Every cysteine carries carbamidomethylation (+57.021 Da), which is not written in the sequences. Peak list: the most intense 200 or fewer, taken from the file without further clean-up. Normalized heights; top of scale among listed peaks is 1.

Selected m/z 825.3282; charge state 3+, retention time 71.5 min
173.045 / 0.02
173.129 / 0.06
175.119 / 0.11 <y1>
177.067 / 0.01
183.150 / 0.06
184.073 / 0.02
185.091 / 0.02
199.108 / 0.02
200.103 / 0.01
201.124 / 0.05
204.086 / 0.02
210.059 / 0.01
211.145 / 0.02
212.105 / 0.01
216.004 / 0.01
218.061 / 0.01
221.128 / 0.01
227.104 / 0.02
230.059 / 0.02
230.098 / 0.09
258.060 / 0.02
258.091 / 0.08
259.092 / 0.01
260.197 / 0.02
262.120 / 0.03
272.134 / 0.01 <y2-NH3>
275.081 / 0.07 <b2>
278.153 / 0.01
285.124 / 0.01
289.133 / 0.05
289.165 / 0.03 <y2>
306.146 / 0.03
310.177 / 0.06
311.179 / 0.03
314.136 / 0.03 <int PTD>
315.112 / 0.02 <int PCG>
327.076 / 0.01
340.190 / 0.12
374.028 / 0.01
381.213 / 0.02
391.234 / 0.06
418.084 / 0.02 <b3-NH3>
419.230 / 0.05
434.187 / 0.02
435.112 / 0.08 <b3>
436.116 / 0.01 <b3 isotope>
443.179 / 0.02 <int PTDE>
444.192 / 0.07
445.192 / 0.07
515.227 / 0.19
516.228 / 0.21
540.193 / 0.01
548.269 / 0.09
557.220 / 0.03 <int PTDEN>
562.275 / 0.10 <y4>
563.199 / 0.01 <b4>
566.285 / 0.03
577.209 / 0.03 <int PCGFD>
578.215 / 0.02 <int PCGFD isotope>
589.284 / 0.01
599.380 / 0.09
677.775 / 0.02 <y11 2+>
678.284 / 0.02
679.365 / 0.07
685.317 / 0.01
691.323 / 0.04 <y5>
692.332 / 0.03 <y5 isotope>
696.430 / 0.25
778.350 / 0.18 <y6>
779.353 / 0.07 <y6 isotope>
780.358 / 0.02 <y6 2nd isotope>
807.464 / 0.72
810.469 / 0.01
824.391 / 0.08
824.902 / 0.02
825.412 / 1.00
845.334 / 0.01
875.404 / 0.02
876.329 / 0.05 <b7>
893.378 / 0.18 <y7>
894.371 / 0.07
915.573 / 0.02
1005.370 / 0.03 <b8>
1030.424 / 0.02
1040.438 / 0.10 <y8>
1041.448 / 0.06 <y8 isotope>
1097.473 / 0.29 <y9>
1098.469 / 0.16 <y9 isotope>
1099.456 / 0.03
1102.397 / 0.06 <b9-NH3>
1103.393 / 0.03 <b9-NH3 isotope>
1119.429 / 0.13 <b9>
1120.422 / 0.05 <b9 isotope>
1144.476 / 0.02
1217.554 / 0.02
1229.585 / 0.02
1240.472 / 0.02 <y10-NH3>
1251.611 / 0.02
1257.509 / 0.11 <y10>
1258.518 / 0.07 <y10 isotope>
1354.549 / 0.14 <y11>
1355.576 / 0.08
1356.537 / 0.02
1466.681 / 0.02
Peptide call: CNCKPTDENPCGFDSECLNR as its M+1 isotope 90%
Modified residues: only the fixed ones
Calculated monoisotopic mass: 2471.9563 Da
Share of listed intensity explained: 35%
Protein match: Histone-lysine N-methyltransferase NSD2 (NSD2, O96028)

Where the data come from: The material is from Homo sapiens. Experimental condition: material: cell line; strain: CAOV3. The digestion used trypsin. Fragmented using HCD.